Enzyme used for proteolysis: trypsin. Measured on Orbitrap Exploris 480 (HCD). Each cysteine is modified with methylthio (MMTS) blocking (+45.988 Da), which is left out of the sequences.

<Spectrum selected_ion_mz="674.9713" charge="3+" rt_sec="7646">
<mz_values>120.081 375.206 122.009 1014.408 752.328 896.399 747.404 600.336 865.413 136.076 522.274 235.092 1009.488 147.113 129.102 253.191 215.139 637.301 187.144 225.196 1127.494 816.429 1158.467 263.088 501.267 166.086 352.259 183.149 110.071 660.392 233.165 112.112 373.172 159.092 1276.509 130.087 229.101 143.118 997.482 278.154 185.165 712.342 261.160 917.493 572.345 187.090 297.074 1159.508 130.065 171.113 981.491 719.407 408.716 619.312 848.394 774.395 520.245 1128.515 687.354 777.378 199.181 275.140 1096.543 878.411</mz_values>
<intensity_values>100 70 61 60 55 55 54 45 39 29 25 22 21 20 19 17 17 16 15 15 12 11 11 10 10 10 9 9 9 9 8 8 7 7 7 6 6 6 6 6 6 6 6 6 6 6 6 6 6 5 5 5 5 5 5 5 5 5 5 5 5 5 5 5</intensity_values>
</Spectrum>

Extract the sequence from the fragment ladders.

With a charge of 3+, the precursor at m/z 674.9713 amounts to 2021.892 Da as a neutral molecule.

We read the y series from the C-terminus, starting from water plus a proton (19.018):
y1 147.113: +128.095 = K
y2 278.154: +131.041 = M
y3 375.206: +97.052 = P
y4 522.274: +147.068 = F
y5 637.301: +115.027 = D
y6 752.328: +115.027 = D
y7 865.413: +113.085 = L/I
y8 1014.408: +148.995 = C(+45.99)
y9 1127.494: +113.086 = L/I
MH+ minus the last y ion: 895.41 = an unassigned stretch

b ions, from the N-terminus, starting at a proton (1.007):
b? 501.267: +500.260 = an unassigned stretch
b? 600.336: +99.069 = V
b? 747.404: +147.068 = F
b? 896.399: +148.995 = C(+45.99)
b? 1009.488: +113.089 = L/I

From these steps alone: [gap 500.260]VFCLCLDDFPMK. Each L may be isoleucine.

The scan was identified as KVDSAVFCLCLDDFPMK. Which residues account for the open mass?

500.260 = KVDSA (calculated 500.259)
Calculated mass 2021.879 Da; observed 2021.892 Da.

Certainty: confident
Fragment ions:
m/z 120.081: F immonium
m/z 129.102: y1-H2O
m/z 130.087: y1-NH3
m/z 143.118: internal AV-CO
m/z 147.113: y1
m/z 171.113: internal AV
m/z 229.101: internal PM
m/z 235.092: internal CL-CO
m/z 263.088: internal CL
m/z 278.154: y2
m/z 297.074: internal FC
m/z 373.172: internal VDSA
m/z 375.206: y3
m/z 501.267: b5
m/z 522.274: y4
m/z 572.345: a6
m/z 600.336: b6
m/z 637.301: y5
m/z 719.407: a7
m/z 747.404: b7
m/z 752.328: y6
m/z 848.394: y7-NH3
m/z 865.413: y7
m/z 896.399: b8
m/z 981.491: a9
m/z 1009.488: b9
m/z 1014.408: y8
m/z 1127.494: y9